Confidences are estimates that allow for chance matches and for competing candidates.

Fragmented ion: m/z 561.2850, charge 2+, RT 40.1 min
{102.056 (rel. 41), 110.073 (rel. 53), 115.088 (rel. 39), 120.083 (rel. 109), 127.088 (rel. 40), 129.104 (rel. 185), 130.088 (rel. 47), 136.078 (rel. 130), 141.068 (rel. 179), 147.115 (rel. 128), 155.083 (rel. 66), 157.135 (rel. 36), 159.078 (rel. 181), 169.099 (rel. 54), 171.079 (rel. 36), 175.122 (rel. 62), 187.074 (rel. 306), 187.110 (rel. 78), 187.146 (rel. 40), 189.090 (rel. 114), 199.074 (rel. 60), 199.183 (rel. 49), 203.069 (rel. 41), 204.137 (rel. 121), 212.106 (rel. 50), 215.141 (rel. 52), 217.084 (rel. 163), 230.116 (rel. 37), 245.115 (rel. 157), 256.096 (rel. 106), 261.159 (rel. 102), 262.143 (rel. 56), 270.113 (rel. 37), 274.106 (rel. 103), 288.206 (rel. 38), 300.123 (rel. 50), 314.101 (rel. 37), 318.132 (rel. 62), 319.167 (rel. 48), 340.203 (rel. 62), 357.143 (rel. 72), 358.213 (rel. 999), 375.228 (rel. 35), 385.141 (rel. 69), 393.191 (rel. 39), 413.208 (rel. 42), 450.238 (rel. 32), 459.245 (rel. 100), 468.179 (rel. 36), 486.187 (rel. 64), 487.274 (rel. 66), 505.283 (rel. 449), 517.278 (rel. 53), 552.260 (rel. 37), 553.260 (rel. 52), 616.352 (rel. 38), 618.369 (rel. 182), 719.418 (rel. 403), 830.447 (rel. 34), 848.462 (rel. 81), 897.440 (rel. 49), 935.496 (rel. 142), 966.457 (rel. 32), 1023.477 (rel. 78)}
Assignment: ADSETIFPGGK
P(correct): 99%
Runners-up: -
Modifications: none; Precursor mass error: +13.7 ppm; Observed mass: 1120.555 Da; Stretches of unproven order: A1-D2
Peaks accounted for: 358.21 y4; 505.28 y5; 719.42 y7; 187.07 b2; 129.10 y1-H2O; 618.37 y6; 159.08 a2; 217.08 internal-SE; 935.50 y9; 147.12 y1; 204.14 y2; 189.09 internal-SE-CO; 120.08 immonium F; 256.10 b3-H2O; 274.11 b3; 261.16 y3; 459.25 y9-H2O 2+; 848.46 y8; 187.11 y2-NH3; 385.14 b4-H2O; 155.08 internal-PG; 486.19 b5-H2O; 340.20 y4-H2O; 318.13 internal-SET; 199.07 internal-SE-H2O; 215.14 internal-TI; 212.11 internal-PGG; 300.12 internal-SET-H2O; 130.09 y1-NH3; 203.07 internal-DS; 102.06 immonium E; 187.15 internal-TI-CO; 127.09 internal-PG-CO; 830.45 y8-H2O

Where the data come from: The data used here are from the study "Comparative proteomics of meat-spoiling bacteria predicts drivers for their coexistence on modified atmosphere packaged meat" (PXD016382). Sample details: material: bacterial cells; medium: meat simulation medium; time: exponential growth phase. The sample was digested using trypsin. Mass spectrometer Q Exactive HF-X, fragmentation HCD.